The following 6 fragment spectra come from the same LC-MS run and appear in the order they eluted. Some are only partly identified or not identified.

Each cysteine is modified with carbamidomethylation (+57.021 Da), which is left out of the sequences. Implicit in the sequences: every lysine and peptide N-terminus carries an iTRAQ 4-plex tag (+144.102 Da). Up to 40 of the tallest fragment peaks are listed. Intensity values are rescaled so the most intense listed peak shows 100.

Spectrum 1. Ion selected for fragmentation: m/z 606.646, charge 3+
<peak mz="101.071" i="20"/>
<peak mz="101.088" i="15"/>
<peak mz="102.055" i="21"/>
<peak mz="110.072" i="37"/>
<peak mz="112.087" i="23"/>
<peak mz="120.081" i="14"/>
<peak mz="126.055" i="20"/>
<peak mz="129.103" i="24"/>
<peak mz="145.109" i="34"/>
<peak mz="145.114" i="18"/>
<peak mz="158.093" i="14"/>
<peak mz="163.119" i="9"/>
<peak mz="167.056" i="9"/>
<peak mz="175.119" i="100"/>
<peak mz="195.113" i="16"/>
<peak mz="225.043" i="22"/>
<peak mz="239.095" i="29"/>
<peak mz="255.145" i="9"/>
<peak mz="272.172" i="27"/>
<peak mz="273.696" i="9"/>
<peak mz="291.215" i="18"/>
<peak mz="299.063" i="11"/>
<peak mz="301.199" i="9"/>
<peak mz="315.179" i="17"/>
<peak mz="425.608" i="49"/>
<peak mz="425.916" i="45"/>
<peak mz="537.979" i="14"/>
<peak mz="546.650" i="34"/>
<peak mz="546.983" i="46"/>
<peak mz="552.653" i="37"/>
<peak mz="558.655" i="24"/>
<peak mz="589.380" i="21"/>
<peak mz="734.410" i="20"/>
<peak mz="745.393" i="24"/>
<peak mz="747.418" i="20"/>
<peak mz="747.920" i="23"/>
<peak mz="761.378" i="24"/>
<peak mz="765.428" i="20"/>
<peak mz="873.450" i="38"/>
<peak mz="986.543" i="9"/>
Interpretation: TS[Phospho]M[Oxidation]KIQQNQSIR
Estimated probability: 55%
Other possibilities: T[Phospho]SM[Oxidation]KIQQNQSIR, probability 35%
The fragments leave the site open.
Assignments, assuming the first: 101.071 [imm(Q)], 112.087 [imm(R-NH3)], 145.109 [intact tag], 158.093 [y1-NH3], 175.119 [y1], 315.179 [b2-H3PO4], 734.410 [b4-H3PO4], 745.393 [y6], 873.450 [y7], 986.543 [y8]

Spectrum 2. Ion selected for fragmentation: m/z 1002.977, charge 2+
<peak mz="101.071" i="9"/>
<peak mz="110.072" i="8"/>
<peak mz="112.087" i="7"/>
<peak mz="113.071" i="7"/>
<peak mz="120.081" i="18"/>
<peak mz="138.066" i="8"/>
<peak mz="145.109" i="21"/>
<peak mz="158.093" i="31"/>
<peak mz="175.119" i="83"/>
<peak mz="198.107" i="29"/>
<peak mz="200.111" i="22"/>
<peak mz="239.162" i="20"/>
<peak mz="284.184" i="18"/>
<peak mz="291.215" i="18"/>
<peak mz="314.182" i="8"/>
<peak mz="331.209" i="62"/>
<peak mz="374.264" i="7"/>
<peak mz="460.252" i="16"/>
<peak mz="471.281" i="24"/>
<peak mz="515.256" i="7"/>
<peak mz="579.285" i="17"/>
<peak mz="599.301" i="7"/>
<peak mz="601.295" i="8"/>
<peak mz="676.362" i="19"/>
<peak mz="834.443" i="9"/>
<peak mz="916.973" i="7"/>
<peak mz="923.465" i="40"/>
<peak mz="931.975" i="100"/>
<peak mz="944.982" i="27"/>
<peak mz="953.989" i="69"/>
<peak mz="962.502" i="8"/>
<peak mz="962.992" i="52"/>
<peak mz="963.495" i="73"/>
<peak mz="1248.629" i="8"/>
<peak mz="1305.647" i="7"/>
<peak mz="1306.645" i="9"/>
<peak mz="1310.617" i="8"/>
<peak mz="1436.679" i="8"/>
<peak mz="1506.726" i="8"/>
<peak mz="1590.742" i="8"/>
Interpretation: RTS[Phospho]MGGTQQQFVEGVR
Estimated probability: 75%
Other possibilities: RT[Phospho]SMGGTQQQFVEGVR, probability 20%
The fragments leave the site open.
Assignments, assuming the first: 101.071 [imm(Q)], 112.087 [imm(R-NH3)], 120.081 [imm(F)], 145.109 [intact tag], 158.093 [y1-NH3], 175.119 [y1], 314.182 [y3-NH3], 331.209 [y3], 374.264 [a2], 460.252 [y4], 471.281 [b3-H3PO4], 601.295 [b10-H3PO4²⁺], 834.443 [y7], 953.989 [parent-H3PO4²⁺], 962.502 [y8], 1248.629 [y11], 1305.647 [y12], 1306.645 [y12+i], 1436.679 [y13]

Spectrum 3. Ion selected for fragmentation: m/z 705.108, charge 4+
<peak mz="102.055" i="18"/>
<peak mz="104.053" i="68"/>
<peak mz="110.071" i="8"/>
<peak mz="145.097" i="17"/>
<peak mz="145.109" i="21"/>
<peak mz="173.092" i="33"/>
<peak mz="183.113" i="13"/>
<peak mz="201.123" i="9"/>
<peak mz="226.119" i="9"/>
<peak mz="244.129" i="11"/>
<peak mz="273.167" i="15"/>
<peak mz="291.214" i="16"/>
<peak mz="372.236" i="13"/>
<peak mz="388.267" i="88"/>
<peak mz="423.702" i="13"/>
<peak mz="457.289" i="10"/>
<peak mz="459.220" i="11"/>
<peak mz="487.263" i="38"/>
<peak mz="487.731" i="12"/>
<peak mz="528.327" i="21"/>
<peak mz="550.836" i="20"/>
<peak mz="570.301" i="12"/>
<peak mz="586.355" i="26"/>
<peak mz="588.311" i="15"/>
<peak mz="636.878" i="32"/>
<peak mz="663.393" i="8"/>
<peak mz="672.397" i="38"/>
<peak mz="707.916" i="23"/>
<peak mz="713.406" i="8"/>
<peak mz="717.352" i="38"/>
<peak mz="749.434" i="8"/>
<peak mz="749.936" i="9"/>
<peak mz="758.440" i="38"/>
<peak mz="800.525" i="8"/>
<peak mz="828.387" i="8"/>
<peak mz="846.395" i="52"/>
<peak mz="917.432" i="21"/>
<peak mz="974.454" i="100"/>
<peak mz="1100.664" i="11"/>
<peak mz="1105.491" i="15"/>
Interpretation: QVDTEEAGMVTAATASNVKAS[Phospho]PK
Estimated probability: 99%
Other possibilities: none found
Assignments: 102.055 [imm(E)], 104.053 [imm(M)], 145.097 [internal TA-CO], 145.109 [intact tag], 173.092 [internal TA], 183.113 [internal VT-H2O], 201.123 [internal VT], 226.119 [internal TAA-H2O], 244.129 [internal TAA], 273.167 [b1], 291.214 [y1], 372.236 [b2], 388.267 [y2], 457.289 [y3-H3PO4], 487.263 [b3], 528.327 [y4-H3PO4], 550.836 [y8-H3PO4²⁺], 570.301 [b4-H2O], 586.355 [y9-H3PO4²⁺], 588.311 [b4], 636.878 [y10-H3PO4²⁺], 672.397 [y11-H3PO4²⁺], 707.916 [y12-H3PO4²⁺], 717.352 [b5], 758.440 [y13-H3PO4²⁺], 800.525 [y5-H3PO4], 828.387 [b6-H2O], 846.395 [b6], 917.432 [b7], 974.454 [b8], 1100.664 [y8-H3PO4], 1105.491 [b9]

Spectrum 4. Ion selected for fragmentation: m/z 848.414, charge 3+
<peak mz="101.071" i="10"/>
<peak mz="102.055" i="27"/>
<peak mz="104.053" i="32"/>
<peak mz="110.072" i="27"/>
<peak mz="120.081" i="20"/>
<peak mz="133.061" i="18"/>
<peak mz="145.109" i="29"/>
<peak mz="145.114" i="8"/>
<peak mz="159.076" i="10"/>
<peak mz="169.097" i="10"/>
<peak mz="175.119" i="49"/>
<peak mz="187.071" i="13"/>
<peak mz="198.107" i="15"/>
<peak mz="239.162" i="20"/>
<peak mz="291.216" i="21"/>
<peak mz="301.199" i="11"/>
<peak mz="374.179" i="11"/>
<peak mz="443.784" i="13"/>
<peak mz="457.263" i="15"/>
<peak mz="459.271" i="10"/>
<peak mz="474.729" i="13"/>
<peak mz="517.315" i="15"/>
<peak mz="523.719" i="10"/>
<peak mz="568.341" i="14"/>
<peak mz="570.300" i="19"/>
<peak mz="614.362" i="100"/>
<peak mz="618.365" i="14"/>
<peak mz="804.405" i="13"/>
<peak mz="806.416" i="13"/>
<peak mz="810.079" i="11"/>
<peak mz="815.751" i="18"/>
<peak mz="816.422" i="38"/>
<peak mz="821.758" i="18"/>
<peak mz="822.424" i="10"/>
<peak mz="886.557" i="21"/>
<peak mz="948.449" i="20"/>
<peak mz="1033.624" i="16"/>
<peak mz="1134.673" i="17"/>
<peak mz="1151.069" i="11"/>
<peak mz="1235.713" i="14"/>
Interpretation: RSS[Phospho]SSSTEMMTTFKPALSAR
Estimated probability: 25%
Other possibilities: RS[Phospho]SSSSTEMMTTFKPALSAR, probability 15%; RSSSS[Phospho]STEMMTTFKPALSAR, probability 15%; RSSS[Phospho]SSTEMMTTFKPALSAR, probability 15%
The fragments leave the site open.
Assignments, assuming the first: 102.055 [imm(E)], 104.053 [imm(M)], 120.081 [imm(F)], 145.109 [intact tag], 159.076 [internal SA], 169.097 [internal PA], 175.119 [y1], 443.784 [y7²⁺], 457.263 [b3-H3PO4], 474.729 [b8-H3PO4²⁺], 517.315 [y5], 523.719 [b8²⁺], 614.362 [y6], 618.365 [y10²⁺], 815.751 [parent-H3PO4³⁺], 886.557 [y7], 948.449 [b8-H3PO4], 1033.624 [y8], 1134.673 [y9], 1235.713 [y10]

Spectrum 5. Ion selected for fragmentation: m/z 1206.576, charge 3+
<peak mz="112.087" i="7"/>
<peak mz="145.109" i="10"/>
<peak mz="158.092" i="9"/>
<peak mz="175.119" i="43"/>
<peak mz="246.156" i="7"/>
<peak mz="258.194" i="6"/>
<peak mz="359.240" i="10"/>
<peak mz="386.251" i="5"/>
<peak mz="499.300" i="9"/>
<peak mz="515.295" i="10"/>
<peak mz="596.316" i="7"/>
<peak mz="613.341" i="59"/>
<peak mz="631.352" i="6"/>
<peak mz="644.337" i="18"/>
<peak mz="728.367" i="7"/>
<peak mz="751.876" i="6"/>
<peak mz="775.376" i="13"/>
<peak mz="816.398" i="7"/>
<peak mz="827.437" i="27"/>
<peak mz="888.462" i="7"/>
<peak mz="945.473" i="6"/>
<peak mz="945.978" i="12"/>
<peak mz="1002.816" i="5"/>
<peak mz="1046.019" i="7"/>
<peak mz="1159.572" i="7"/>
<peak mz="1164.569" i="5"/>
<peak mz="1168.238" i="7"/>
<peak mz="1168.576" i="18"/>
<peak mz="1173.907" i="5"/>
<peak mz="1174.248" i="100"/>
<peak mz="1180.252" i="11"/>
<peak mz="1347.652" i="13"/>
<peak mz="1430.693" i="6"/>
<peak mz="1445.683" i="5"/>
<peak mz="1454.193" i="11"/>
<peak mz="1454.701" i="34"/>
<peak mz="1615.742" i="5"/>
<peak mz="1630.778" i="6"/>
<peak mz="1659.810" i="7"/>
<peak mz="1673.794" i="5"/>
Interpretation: LQEEMLQREEAESTLQSFRQDVDNAS[Phospho]LAR
Estimated probability: 99%
Other possibilities: none found
Assignments: 112.087 [imm(R-NH3)], 145.109 [intact tag], 158.092 [y1-NH3], 175.119 [y1], 246.156 [y2], 258.194 [b1], 359.240 [y3], 386.251 [b2], 499.300 [y5-H3PO4], 515.295 [b3], 613.341 [y6-H3PO4], 644.337 [b4], 728.367 [y7-H3PO4], 775.376 [b5], 827.437 [y8-H3PO4], 888.462 [b6], 945.473 [y17-H3PO4²⁺], 945.978 [y17-H3PO4²⁺+i], 1173.907 [parent-H3PO4³⁺], 1430.693 [b10], 1445.683 [b23-NH3²⁺], 1454.193 [b23²⁺], 1454.701 [b23²⁺+i], 1630.778 [b12]

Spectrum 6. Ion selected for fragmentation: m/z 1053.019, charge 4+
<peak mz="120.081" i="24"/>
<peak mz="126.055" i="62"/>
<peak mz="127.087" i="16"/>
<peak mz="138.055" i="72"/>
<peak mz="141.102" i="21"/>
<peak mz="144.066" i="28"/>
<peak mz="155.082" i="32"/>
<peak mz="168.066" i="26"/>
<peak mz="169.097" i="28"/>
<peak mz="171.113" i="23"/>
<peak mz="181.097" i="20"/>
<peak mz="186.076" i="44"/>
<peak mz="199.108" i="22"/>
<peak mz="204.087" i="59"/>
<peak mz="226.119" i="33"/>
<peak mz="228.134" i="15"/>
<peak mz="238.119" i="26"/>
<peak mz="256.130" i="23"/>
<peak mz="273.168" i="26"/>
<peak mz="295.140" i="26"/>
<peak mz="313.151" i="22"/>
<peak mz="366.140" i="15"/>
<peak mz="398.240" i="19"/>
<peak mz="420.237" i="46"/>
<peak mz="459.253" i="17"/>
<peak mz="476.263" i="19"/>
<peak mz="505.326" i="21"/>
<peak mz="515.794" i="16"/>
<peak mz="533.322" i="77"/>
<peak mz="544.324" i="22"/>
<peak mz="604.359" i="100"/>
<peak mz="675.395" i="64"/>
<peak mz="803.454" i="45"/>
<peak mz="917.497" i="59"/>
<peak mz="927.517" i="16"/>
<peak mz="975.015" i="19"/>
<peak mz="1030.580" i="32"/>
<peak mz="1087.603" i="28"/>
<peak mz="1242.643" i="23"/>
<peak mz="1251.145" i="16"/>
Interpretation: QFIAAQNLGPASGLPTPTSS[Phospho]PSSSSLPSPLS[Phospho]PTPRPFGR
Estimated probability: 15%
Other possibilities: QFIAAQNLGPASGLPTPTSS[Phospho]PSSSSLPS[Phospho]PLSPTPRPFGR, probability 10%; QFIAAQNLGPASGLPT[Phospho]PTSSPSSSSLPSPLS[Phospho]PTPRPFGR, probability 5%; QFIAAQNLGPASGLPT[Phospho]PTSSPSSSSLPS[Phospho]PLSPTPRPFGR, probability 5%
The fragments leave the site open.
Assignments, assuming the first: 120.081 [imm(F)], 127.087 [internal GP-CO], 141.102 [internal PA-CO], 155.082 [internal GP], 169.097 [internal PA], 171.113 [internal LG], 181.097 [internal PT-H2O], 199.108 [internal PT], 226.119 [internal GPA], 228.134 [internal NL], 238.119 [internal PAS-H2O], 256.130 [internal PAS], 273.168 [b1], 313.151 [internal GPAS], 420.237 [b2], 476.263 [y4], 505.326 [a3], 533.322 [b3], 604.359 [b4], 675.395 [b5], 803.454 [b6], 917.497 [b7], 927.517 [y8], 975.015 [y19-H3PO4²⁺], 1030.580 [b8], 1087.603 [b9]

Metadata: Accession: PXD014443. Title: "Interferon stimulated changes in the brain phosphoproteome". Source organism: Mus musculus. Enzymatic digestion was performed using trypsin. The instrument was Q Exactive.